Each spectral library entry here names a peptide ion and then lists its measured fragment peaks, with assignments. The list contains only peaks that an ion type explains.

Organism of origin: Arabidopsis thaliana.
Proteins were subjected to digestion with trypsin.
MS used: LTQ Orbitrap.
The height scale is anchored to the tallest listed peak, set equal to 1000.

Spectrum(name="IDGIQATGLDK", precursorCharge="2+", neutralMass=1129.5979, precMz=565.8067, ms2={129.102: (315, "y1-H2O"), 201.123: (589, "a2"), 229.120: (351, "b2"), 286.140: (918, "b3"), 533.292: (420, "y5"), 604.326: (545, "y6"), 715.367: (591, "y7-NH3"), 732.389: (971, "y7"), 902.491: (1000, "y9"), 1017.518: (991, "y10")})
Chance of being right: 0.99

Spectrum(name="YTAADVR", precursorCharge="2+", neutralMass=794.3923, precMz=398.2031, ms2={136.075: (1000, "Imm-Y"), 175.119: (240, "y1"), 237.123: (255, "a2"), 247.107: (109, "b2-H2O"), 265.117: (67, "b2"), 274.187: (973, "y2"), 460.253: (144, "y4"), 531.289: (374, "y5"), 615.310: (72, "y6-NH3"), 632.333: (276, "y6")})
Chance of being right: 0.98

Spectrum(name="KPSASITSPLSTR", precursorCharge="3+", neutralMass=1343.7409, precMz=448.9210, ms2={175.119: (260, "y1"), 287.173: (672, "y5++"), 343.202: (151, "b7++"), 363.201: (566, "y3"), 367.207: (131, "b4-NH3"), 471.258: (322, "b5"), 476.288: (435, "y4"), 573.339: (1000, "y5"), 584.347: (348, "b6"), 660.372: (429, "y6"), 667.382: (214, "b7-H2O")})
Chance of being right: 0.99